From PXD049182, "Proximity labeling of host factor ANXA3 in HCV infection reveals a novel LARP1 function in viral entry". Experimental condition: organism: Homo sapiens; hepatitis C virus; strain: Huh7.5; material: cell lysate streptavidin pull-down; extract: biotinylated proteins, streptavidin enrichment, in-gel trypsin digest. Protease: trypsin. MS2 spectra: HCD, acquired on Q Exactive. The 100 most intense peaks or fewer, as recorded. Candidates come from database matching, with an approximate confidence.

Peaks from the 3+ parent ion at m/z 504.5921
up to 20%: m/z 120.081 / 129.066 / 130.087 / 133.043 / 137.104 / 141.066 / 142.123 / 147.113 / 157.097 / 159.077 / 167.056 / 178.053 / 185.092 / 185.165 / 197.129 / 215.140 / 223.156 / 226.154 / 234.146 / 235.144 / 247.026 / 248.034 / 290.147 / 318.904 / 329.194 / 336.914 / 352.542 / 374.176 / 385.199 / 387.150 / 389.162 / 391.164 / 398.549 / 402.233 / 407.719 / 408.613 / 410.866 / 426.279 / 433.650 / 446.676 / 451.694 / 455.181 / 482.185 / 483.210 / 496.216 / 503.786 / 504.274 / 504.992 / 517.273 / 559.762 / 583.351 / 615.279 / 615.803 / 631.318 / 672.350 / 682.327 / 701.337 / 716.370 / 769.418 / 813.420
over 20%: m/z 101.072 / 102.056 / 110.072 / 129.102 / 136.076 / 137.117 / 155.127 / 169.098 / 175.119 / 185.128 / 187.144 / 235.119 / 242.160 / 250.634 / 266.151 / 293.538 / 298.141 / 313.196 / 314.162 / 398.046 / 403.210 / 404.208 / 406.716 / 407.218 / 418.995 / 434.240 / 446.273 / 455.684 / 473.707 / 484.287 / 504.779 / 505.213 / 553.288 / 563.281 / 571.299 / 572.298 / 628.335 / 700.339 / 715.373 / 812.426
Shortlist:
#1 HPPAPAEPSSDLASK[Label:13C(6)15N(2)] (0.99)
Modifications: a heavy SILAC label on K15; Formula: C59[13C]6H102N16[15N]2O23; Mass error: +2.5 ppm; Matched intensity: 48%; Bonds covered: 11 of 14; Source protein: Ribosome-binding protein 1 (RRBP1, Q9P2E9)
What each peak is: 403.210 b4 | 102.056 immonium E | 406.716 y8^2+ | 812.426 y8 | 571.299 b6 | 715.373 y7 | 235.119 b2 | 137.117 y1-H2O | 110.072 immonium H | 563.281 internal PPAPAE | 700.339 b7 | 250.634 b5^2+ | 407.218 y8^2+ 13C | 242.160 y2 | 155.127 y1 | 266.151 internal PPA | 553.288 b6-H2O | 434.240 internal PPAPA | 628.335 y6 | 314.162 b3-H2O | 298.141 internal PAE | 313.196 y3 | 572.298 b6 13C | 387.150 internal PSSD | 701.337 b7 13C | 426.279 y4 | 407.719 y8^2+ 13C2 | 682.327 b7-H2O | 672.350 a7 | 716.370 y7 13C | 385.199 b4-H2O